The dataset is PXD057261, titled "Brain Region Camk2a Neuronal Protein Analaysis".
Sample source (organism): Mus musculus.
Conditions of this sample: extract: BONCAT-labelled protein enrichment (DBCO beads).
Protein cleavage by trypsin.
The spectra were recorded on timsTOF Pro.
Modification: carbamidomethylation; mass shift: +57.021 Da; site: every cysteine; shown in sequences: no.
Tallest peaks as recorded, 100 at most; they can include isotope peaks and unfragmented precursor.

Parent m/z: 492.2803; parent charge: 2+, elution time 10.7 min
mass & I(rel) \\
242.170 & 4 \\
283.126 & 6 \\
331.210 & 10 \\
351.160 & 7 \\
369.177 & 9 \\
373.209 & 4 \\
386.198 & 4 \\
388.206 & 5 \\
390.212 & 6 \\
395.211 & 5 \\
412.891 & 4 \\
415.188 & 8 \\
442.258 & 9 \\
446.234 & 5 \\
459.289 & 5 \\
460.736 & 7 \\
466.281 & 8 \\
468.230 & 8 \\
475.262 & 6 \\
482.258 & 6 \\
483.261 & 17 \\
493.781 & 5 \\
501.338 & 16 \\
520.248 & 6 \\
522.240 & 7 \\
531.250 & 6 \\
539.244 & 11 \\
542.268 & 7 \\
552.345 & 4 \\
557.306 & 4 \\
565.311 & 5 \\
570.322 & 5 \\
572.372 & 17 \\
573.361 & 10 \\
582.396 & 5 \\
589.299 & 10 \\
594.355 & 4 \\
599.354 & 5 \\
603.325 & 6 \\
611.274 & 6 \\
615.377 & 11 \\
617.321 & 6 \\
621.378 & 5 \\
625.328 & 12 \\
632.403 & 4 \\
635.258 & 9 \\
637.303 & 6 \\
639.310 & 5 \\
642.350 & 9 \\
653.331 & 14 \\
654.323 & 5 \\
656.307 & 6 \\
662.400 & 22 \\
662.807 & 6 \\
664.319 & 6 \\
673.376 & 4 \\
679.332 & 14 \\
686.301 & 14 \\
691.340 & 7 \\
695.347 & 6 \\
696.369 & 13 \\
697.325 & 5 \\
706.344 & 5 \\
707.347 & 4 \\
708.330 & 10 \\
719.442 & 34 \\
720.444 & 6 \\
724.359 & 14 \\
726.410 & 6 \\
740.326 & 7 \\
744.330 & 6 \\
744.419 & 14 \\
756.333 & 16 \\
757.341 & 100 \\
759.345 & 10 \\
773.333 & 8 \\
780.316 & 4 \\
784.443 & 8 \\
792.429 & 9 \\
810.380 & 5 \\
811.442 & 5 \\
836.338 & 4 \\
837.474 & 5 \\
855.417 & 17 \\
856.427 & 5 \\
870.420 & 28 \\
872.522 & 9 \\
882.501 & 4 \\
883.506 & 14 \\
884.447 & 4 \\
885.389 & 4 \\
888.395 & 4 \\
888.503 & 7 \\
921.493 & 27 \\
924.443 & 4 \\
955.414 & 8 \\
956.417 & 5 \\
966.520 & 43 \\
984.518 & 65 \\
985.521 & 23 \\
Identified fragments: 351.160 is b3-H2O | 369.177 is b3 | 501.338 is y5 | 522.240 is b5-H2O | 615.377 is y6 | 625.328 is a6 | 653.331 is b6 | 696.369 is a7 | 706.344 is b7-H2O | 707.347 is b7-H2O M+1 | 724.359 is b7 | 726.410 is y7-H2O | 744.419 is y7 | 872.522 is y8
Candidate peptides:
1. (pyro)-QKENGLALK - very likely
Mods: cyclisation to pyroglutamate on the N-terminus | Molecular formula: C43H74N12O14 | Calculated mass: 982.5447 Da | Error: +1.3 ppm | Share of listed intensity explained: 14% | Bonds covered: 6 of 8 | Protein match: 4'-phosphopantetheine phosphatase (Pank4, Q80YV4) | Location: 528-536 | Taxon: Mus musculus